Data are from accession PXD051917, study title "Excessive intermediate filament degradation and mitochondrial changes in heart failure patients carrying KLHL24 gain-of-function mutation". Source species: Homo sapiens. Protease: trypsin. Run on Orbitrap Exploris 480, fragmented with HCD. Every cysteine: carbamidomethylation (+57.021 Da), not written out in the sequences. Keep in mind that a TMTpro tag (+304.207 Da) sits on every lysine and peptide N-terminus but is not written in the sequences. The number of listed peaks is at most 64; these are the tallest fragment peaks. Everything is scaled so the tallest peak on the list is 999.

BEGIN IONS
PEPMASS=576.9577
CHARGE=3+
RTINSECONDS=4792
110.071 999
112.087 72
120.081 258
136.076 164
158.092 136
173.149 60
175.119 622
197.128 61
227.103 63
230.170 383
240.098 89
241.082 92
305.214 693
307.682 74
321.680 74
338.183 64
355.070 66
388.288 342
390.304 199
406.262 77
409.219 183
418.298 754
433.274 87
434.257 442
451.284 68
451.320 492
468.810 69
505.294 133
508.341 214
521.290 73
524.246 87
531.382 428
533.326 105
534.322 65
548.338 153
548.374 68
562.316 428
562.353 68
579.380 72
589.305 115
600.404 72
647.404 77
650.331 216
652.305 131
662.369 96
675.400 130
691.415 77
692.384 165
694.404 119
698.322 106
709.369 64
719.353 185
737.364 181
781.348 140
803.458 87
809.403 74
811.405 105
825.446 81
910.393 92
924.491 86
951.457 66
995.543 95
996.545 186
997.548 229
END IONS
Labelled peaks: 175.119 y1+ +R | 338.183 y2+ +Y | 409.219 y3+ +A | 524.246 y4+ +D | 652.305 y5+ +Q | 781.348 y6+ +E | 910.393 y7+ +E | 418.298 b1+ +I | 531.382 b2+ +L | 691.415 b3+ +C | 158.092 y1-NH3+ | 390.304 a1+ | 112.087 R-NH3 immonium | 136.076 Y immonium | 305.214 tag ion
Top candidate: ILCQEEQDAYR
Match confidence: firm, 99%
Molecular formula: C67[13C]7H118N18[15N]2O25S | Calculated monoisotopic mass: 1727.8473 Da | Error: +2.3 ppm | Bonds covered: 10 of 10 | Protein: Lys-63-specific deubiquitinase BRCC36 (BRCC3, P46736) | Protein positions: 238-248 | Organism: Homo sapiens | Precursor neutral mass: 1727.851 Da
Probably co-isolated: ESESVDKVMDQK/4 at m/z 577.57, with 451.320 y1+ | 521.290 b2+ | 579.380 y2+ | 650.331 b3+ | 694.404 y3+ | 737.364 b4+ | 825.446 y4+ | 951.457 b6+